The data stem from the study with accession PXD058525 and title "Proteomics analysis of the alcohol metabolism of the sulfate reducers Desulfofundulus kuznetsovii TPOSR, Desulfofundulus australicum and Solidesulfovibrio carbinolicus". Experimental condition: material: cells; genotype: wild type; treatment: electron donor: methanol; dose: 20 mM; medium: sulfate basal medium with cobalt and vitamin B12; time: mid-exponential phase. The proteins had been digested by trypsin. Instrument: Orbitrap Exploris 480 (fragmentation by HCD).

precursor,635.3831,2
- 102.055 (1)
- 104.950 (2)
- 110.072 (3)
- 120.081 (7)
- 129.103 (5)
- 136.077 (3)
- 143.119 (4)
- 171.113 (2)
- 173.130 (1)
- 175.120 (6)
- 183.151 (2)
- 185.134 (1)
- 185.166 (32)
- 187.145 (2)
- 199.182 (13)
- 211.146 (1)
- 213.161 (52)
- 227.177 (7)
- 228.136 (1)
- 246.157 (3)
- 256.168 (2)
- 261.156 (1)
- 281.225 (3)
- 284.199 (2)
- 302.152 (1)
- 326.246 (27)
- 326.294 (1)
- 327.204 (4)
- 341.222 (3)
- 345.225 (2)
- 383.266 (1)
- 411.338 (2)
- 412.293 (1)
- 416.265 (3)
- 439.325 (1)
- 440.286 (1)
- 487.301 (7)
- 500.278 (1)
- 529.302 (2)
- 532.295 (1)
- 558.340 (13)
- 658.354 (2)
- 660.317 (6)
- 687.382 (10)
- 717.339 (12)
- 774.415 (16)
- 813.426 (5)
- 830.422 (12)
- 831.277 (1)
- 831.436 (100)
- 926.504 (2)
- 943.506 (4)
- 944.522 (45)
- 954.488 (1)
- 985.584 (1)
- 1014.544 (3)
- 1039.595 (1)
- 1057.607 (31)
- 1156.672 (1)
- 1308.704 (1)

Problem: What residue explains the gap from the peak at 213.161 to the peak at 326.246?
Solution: The gap amounts to 113.085; the matching residue is leucine or isoleucine (L/I) at residue mass 113.084.

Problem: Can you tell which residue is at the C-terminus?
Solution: Arginine, written R.

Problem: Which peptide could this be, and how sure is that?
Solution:
#1 LVLLGSEAAAVAR (99%)

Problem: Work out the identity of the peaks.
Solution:
y1	175.120
y2	246.157
y3	345.225
y4	416.265
y5	487.301
y6	558.340
y7	687.382
y8	774.415
y9	831.436
y10	944.522
y11	1057.607
y11++	529.302
y12	1156.672
b2	213.161
b3	326.246
y9-H2O	813.426
y10-H2O	926.504
y11-H2O	1039.595
a2	185.166
int(LG-CO)	143.119
int(LG)	171.113
int(LL-CO)	199.182
int(LL)	227.177
int(LLG)	284.199
int(VLLG)	383.266
immonium E	102.055
Another precursor seems to contribute: VGVAIIGPAGEMR, 2+, precursor 635.35. Ions: b3 256.168, b4 327.204, b5 440.286, y6 660.317, y7 717.339, y8 830.422, y9 943.506, y10 1014.544